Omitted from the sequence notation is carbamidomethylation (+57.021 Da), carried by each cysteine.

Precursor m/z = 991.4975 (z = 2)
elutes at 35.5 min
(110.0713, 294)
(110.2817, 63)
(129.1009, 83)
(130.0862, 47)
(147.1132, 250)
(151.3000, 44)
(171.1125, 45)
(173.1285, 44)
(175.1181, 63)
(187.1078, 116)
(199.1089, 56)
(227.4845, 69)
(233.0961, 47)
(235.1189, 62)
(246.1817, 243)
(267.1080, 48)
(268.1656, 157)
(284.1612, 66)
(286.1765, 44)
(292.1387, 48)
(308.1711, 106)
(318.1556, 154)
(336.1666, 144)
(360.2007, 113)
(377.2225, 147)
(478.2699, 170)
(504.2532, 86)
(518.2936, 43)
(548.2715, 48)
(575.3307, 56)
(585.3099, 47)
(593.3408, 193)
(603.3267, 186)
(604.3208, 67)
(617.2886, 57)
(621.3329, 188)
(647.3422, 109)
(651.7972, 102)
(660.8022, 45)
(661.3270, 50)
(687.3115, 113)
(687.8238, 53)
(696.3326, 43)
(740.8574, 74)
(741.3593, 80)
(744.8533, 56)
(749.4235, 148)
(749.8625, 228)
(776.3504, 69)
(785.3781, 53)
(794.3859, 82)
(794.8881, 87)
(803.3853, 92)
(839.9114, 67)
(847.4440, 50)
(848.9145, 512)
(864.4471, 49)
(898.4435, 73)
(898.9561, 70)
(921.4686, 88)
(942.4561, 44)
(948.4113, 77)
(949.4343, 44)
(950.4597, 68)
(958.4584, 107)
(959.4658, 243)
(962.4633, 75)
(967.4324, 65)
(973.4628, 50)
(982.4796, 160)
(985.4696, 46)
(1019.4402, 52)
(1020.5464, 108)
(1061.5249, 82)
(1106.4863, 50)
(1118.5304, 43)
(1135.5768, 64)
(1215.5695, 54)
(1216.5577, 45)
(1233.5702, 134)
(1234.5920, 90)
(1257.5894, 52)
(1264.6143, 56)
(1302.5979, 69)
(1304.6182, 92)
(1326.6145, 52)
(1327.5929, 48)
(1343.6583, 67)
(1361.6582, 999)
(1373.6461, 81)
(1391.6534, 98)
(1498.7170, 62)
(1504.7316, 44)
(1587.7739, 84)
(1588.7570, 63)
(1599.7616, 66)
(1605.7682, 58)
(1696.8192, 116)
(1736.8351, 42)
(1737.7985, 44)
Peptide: VSVPTHPEDVGDASLTMVK
Assignment confidence: 99%
Mods: none | Monoisotopic mass: 1980.9826 Da | Explained intensity: 72% | Bond coverage: 17 of 18 | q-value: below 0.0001 | Taxon: Bos taurus | Precursor neutral mass: 1980.980 Da
Fragment matches: 147.1132 is y1, 246.1817 is y2, 377.2225 is y3, 478.2699 is y4, 749.4235 is y7, 864.4471 is y8, 921.4686 is y9, 1020.5464 is y10, 1135.5768 is y11, 1264.6143 is y12, 1361.6582 is y13, 1498.7170 is y14, 749.8625 is y14 2+, 1599.7616 is y15, 1696.8192 is y16, 848.9145 is y16 2+, 898.4435 is y17 2+, 187.1078 is b2, 286.1765 is b3, 621.3329 is b6, 847.4440 is b8, 962.4633 is b9, 1061.5249 is b10, 1118.5304 is b11, 1233.5702 is b12, 617.2886 is b12 2+, 1304.6182 is b13, 1391.6534 is b14, 696.3326 is b14 2+, 1504.7316 is b15, 1605.7682 is b16, 803.3853 is b16 2+, 1736.8351 is b17, 129.1009 is y1-H2O, 130.0862 is y1-NH3, 360.2007 is y3-NH3, 1343.6583 is y13-H2O, 740.8574 is y14-H2O 2+, 741.3593 is y14-NH3 2+, 839.9114 is y16-H2O 2+, 268.1656 is b3-H2O, 603.3267 is b6-H2O, 1215.5695 is b12-H2O, 1373.6461 is b14-H2O, 687.3115 is b14-H2O 2+, 1587.7739 is b16-H2O, 794.3859 is b16-H2O 2+, 593.3408 is a6, 982.4796 is p-H2O 2+, 171.1125 is int(PT-CO), 199.1089 is int(PT), 233.0961 is int(TM), 235.1189 is int(HP), 284.1612 is int(SVP), 318.1556 is int(PTH-H2O), 336.1666 is int(PTH), 110.0713 is immonium H, 794.8881 is b16-H2O 2+ isotope

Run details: This sample is of Bos taurus origin. Experimental condition: strain: Holstein; material: rumen epithelium. The protein sample was treated with trypsin for digestion. Acquisition: HCD on Q Exactive HF.